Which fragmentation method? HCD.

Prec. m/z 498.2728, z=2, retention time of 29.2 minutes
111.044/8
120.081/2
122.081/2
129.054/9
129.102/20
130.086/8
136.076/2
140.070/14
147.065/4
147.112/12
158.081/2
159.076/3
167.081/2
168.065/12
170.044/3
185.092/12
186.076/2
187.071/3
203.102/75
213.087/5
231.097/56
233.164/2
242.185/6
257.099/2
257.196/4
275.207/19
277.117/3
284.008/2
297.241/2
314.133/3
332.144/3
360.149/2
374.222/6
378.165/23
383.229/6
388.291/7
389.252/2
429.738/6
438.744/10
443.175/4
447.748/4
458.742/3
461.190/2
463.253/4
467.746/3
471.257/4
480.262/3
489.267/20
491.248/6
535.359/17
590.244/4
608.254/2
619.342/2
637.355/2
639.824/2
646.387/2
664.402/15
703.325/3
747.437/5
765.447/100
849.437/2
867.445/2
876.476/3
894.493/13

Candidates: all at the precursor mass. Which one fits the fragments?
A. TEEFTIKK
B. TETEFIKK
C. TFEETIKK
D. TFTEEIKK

B
Count of matched b and y ions: 10 for A, 14 for B, 10 for C and 10 for D.

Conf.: 0.99
Peaks accounted for:
147.112: y1
275.207: y2
388.291: y3
535.359: y4
664.402: y5
765.447: y6
383.229: y6++
894.493: y7
447.748: y7++
231.097: b2
332.144: b3
461.190: b4
608.254: b5
849.437: b7
129.102: y1-H2O
130.086: y1-NH3
257.196: y2-H2O
646.387: y5-H2O
747.437: y6-H2O
374.222: y6-H2O++
876.476: y7-H2O
438.744: y7-H2O++
213.087: b2-H2O
314.133: b3-H2O
443.175: b4-H2O
590.244: b5-H2O
703.325: b6-H2O
203.102: a2
489.267: prec-H2O++
242.185: IK internal
277.117: EF internal
378.165: TEF internal
389.252: FIK internal
491.248: TEFI internal
120.081: immonium F